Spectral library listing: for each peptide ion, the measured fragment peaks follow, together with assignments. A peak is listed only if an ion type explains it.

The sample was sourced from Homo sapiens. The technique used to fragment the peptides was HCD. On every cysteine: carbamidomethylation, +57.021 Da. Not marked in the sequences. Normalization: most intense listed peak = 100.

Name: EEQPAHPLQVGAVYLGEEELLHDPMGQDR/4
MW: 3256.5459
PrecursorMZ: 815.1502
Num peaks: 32
110.0721 11 imm H
136.0765 28 imm Y
175.1198 13 y1
228.1353 10 int QV
231.0988 12 a2
241.0828 19 b2-H2O
259.0934 14 b2
306.1576 9 int PAH
369.1425 28 b3-H2O
584.7928 16 b11-H2O++
593.7986 10 b11++
629.3173 20 b12++
644.3528 17 int PAHPLQ
678.8516 10 b13++
703.3213 74 y6
813.3689 100 y14++
818.3494 21 y7
869.9112 52 y15++
884.4316 9 b8-H2O
951.4429 67 y16++
955.4088 34 y8
957.8134 20 y26+++
1000.9787 18 y17++
1012.4944 22 b9-H2O
1030.4965 12 b9
1036.4983 13 y18++
1065.0092 26 y19++
1068.4973 15 y9
1239.6167 22 b12-H2O
1257.6332 12 b12
1338.6948 13 b13-H2O
1339.6809 9 b13-NH3
Probability correct: 99%

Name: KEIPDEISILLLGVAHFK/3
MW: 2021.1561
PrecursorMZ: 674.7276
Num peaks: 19
110.0717 9 imm H
129.1026 24 y1-H2O
294.1825 16 y2
342.1318 38 int PDE
365.1933 22 int GVAH
371.2314 19 b3
431.2419 33 y3
447.7332 10 b8-H2O++
455.2166 24 int EIPD
502.2768 26 y4
658.3687 100 y6
712.3533 17 b6
771.4528 64 y7
884.5455 30 y8
894.4615 23 b8-H2O
912.4727 26 b8
997.6324 16 y9
1025.5565 47 b9
1138.6360 17 b10
Probability correct: 99%